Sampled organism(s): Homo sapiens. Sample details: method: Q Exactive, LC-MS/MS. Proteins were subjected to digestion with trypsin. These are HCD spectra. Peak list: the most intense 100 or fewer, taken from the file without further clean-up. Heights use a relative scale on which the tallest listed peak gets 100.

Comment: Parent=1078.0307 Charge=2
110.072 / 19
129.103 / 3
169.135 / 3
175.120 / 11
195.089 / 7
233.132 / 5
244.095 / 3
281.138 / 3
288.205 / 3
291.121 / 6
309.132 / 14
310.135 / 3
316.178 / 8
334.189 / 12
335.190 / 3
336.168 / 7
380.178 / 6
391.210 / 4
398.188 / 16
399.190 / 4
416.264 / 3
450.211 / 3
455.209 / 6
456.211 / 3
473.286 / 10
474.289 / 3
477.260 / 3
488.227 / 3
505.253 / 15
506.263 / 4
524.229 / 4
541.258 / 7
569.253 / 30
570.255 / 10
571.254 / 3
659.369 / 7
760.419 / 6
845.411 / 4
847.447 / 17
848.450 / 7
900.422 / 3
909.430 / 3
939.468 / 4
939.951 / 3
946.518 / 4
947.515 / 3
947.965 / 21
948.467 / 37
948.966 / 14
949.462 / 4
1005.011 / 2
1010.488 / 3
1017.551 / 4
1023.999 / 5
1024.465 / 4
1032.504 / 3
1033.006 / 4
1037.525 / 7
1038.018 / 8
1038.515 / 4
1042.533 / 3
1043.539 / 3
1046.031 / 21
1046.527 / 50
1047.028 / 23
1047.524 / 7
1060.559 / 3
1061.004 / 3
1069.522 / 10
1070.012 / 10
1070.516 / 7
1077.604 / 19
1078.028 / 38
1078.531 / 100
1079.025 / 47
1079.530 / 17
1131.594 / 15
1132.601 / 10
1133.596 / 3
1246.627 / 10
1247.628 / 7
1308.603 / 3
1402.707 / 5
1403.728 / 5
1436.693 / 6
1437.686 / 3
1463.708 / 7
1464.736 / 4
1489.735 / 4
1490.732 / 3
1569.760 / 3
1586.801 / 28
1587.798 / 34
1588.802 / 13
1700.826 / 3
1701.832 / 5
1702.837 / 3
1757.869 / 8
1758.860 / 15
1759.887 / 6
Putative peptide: M[Oxidation]IHGNPSGVDNAVSTWGGALR
P(correct): 99%
Modified residues: oxidation on M1
Precursor error: +8.9 ppm
Annotation: y1 175.120, y2 288.205, y4 416.264, y5 473.286, y6 659.369, y7 760.419, y8 847.447, y9 946.518, y10 1017.551, y11 1131.594, y12 1246.627, y14 1402.707, y15 1489.735, y16 1586.801, y17 1700.826, y18 1757.869, y19(2+) 947.965, b3 398.188, b4 455.209, b5 569.253, b9 909.430, b10 1024.465, b13 1308.603, y16-NH3 1569.760, b3-CH4SO 334.189, b3-H2O 380.178, b4-CH4SO 391.210, b5-CH4SO 505.253, a2 233.132, a5 541.258, prec-CH4SO(2+) 1046.031, prec-NH3(2+) 1069.522, prec(2+) 1078.028, HG internal 195.089, HGN internal 309.132, PSGVD internal 456.211, PSGVDN internal 570.255, immonium H 110.072, HGN internal iso1 310.135, b3-CH4SO iso1 335.190, b3 iso1 399.190, y5 iso1 474.289, PSGVDN internal iso1 571.254, y8 iso1 848.450, y9 iso1 947.515, y19(2+) iso1 948.467, y19(2+) iso2 948.966, y19(2+) iso3 949.462, prec-CH4SO(2+) iso1 1046.527, prec-CH4SO(2+) iso2 1047.028, prec-CH4SO(2+) iso3 1047.524, y11 iso1 1132.601, y11 iso2 1133.596, y12 iso1 1247.628, y15 iso1 1490.732, y16 iso1 1587.798, y16 iso2 1588.802, y17 iso1 1701.832, y17 iso2 1702.837, y18 iso1 1758.860